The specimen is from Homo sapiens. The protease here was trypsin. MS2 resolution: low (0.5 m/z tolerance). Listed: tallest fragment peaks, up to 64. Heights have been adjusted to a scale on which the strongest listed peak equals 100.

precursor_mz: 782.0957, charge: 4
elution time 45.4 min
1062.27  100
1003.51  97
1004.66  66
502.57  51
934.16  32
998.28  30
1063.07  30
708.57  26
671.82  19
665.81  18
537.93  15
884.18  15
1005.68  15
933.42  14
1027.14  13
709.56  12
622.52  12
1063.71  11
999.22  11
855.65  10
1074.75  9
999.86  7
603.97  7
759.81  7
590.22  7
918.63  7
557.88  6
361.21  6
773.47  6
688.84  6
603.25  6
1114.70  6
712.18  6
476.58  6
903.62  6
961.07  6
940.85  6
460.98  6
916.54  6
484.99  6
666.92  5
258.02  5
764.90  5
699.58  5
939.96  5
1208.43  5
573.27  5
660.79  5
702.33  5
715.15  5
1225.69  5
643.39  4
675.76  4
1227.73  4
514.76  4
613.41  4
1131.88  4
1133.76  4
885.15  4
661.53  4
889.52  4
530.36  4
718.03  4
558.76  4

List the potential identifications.
GKNIC[Carbamidomethyl]EGGEEMDNKFGVEQPEGDEDLTK
Reliability: high, 99%
Not ruled out: nothing close

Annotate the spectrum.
[(476.58, "y4"), (502.57, "y9++"), (537.93, "b10++"), (665.81, "b18+++"), (708.57, "b19+++"), (718.03, "b13++"), (855.65, "b15++"), (884.18, "b16++"), (903.62, "y16++"), (933.42, "b17++"), (961.07, "y17++"), (998.28, "b18++"), (1003.51, "y9"), (1004.66, "y9 13C"), (1062.27, "b19++"), (1074.75, "b10"), (1114.70, "y10-NH3"), (1131.88, "y10")]

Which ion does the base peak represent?
That's b19++ at m/z 1062.27, in other words the first 19 residues (GKNICEGGEEMDNKFGVEQ), charge 2+.

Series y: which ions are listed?
y4, y9, y10, y16 and y17.